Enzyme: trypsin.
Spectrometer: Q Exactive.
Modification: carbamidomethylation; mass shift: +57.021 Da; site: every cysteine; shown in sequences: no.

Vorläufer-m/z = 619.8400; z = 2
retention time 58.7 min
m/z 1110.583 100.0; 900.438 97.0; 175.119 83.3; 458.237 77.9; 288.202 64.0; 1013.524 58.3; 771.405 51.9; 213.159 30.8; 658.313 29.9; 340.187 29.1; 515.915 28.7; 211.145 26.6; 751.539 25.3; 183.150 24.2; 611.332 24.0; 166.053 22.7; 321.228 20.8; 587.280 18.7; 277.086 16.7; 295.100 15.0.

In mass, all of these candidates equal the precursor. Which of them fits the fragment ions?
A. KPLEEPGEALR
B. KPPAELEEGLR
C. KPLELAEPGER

C

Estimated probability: 99%
Interpreted peaks: y10 1110.583 | y8 900.438 | y1 175.119 | y4 458.237 | y9 1013.524 | y7 771.405 | y6 658.313 | internal PLE 340.187 | internal PL 211.145 | internal PL-CO 183.150 | parent-NH3++ 611.332 | b3-H2O 321.228 | y5 587.280